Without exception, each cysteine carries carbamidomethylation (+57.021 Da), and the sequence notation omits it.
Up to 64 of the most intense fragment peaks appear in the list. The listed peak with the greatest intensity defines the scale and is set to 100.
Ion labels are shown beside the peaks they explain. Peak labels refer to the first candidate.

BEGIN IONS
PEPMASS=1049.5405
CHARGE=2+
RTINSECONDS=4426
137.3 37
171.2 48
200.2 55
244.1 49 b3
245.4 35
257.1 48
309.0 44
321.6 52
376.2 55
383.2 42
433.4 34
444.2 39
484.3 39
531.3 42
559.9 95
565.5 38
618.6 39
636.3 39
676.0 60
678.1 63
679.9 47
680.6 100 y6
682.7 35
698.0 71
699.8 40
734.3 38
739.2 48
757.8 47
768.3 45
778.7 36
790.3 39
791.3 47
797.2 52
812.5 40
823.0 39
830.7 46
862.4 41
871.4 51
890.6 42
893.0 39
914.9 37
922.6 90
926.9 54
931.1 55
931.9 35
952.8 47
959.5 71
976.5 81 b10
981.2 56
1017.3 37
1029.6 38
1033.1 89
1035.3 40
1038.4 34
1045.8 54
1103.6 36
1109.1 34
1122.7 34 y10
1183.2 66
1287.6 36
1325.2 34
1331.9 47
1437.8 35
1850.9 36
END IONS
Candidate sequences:
- DGAITQSTSDTEVILHLAAR - 90%
Modifications: none
Calculated monoisotopic mass: 2097.0702 Da
Error: -1.8 ppm
Intensity explained: 9%
Organism: Methylorubrum extorquens
Observed mass: 2097.066 Da
Order not shown by the fragments: D1-A3, I4-D10, T11-I14, L15-R20

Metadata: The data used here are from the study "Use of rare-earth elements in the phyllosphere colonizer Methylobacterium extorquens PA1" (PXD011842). Sample: Methylorubrum extorquens PA1. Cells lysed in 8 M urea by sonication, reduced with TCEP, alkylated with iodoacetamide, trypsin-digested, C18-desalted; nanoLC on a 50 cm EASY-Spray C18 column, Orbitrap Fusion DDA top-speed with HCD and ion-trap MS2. Recorded for this sample: strain: PA1; material: bacterial cells; setting: in planta (Arabidopsis thaliana phyllosphere). Proteolytic enzyme: trypsin. Precursors were fragmented using HCD; instrument: Orbitrap Fusion. Fragment m/z values are accurate only to about 0.5.